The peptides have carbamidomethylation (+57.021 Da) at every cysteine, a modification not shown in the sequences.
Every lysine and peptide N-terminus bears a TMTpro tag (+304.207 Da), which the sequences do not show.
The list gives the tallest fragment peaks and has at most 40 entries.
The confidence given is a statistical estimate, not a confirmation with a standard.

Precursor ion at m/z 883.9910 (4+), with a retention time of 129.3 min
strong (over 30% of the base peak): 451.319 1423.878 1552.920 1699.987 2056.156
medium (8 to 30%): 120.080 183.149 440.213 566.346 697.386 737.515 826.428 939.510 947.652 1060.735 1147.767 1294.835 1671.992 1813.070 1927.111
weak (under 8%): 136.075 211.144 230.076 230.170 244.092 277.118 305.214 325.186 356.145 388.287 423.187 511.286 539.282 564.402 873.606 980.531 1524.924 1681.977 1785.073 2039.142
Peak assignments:
  120.08 Imm-F
  183.15 int. PL-CO
  211.14 int. PL
  230.08 int. ND
  244.09 int. NE
  277.12 int. FE
  305.21 intact tag
  325.19 int. PLN
  440.21 int. PLND
  451.32 y1
  511.29 y6-NH3++
  539.28 int. PLNDV
  566.35 y2
  697.39 y3
  737.52 b1
  826.43 y4
  939.51 y5
  947.65 b3
  1060.74 b4
  1147.77 b5
  1294.84 b6
  1423.88 b7
  1524.92 a8
  1552.92 b8
  1671.99 a9
  1681.98 b9-H2O
  1699.99 b9
  1785.07 a10
  1813.07 b10
  1927.11 b11
  2039.14 b12-NH3
  2056.16 b12
Best hit: KPLISFEEFINEPLNDVLEMDK
ID confidence: almost certain
Close rivals: none in contention
Modified residues: only the fixed ones | Calculated monoisotopic mass: 3531.9356 Da | Backbone bonds with an ion: 16 of 21 | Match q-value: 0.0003 | Protein match: Ubiquitin-protein ligase E3A (Ube3a, O08759) | Location: 436-457 | Neutral mass: 3531.935 Da

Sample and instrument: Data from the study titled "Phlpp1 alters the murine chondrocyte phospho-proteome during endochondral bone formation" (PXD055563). Source species: Mus musculus. Experimental condition: material: chondrocytes; extract: total protein (unenriched); fraction: 10. Peptides were generated by digestion with trypsin. The instrument used was Orbitrap Fusion Lumos.